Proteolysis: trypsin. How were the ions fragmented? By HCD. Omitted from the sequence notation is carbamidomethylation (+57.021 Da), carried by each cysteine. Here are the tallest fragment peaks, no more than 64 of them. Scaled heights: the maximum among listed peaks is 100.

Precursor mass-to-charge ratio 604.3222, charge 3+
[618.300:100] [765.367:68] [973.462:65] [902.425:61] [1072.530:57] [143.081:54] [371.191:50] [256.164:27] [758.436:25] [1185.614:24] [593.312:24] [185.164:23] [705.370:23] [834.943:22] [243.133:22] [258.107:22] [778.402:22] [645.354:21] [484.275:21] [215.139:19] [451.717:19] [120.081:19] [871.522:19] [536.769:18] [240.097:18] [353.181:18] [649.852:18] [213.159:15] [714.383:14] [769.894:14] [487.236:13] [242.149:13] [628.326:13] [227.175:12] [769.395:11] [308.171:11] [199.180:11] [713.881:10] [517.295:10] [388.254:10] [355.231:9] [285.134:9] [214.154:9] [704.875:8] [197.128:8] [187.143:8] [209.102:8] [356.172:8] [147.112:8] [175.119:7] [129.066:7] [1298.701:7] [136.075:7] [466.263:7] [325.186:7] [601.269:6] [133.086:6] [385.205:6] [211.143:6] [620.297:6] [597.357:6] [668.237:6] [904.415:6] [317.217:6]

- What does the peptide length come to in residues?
  The peptide is 15 residues long.

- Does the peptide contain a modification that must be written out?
  Yes; carbamylation on the N-terminus.

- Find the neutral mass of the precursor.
  1809.945 Da, i.e. (m/z − 1.00728) × 3.

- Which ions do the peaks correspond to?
  175.119 (y1), 618.300 (y5), 765.367 (y6), 902.425 (y7), 451.717 (y7^2+), 973.462 (y8), 487.236 (y8^2+), 1072.530 (y9), 536.769 (y9^2+), 1185.614 (y10), 593.312 (y10^2+), 1298.701 (y11), 649.852 (y11^2+), 713.881 (y12^2+), 778.402 (y13^2+), 834.943 (y14^2+), 143.081 (b1), 256.164 (b2), 385.205 (b3), 601.269 (y5-17), 704.875 (y12-18^2+), 705.370 (y12-17^2+), 769.395 (y13-18^2+), 769.894 (y13-17^2+), 185.164 (internal IV-28), 199.180 (internal LI-28), 209.102 (internal AH), 213.159 (internal IV), 214.154 (internal QL-28), 215.139 (internal LE-28), 227.175 (internal LI), 240.097 (internal EQ-18), 242.149 (internal QL), 243.133 (internal LE), 258.107 (internal EQ), 285.134 (internal HF), 308.171 (internal VAH), 353.181 (internal LEQ-18), 355.231 (internal QLI), 356.172 (internal AHF), 371.191 (internal LEQ), 484.275 (internal LEQL), 120.081 (imm F), 714.383 (y12^2+ isotope)

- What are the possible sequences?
  [Carbamyl]-VLEQLIVAHFPMQSR 99%

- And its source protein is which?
  DNA-dependent protein kinase catalytic subunit (PRKDC, P78527), residues 1713 to 1727.

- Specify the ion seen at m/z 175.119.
  That peak, m/z 175.119, is y1: the last residue (R), charge 1+.

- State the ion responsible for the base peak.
  m/z 618.300 is y5: the last 5 residues (PMQSR), charge 1+.

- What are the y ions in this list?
  y1, y5, y6, y7, y8, y9, y10, y11, y12, y13 and y14.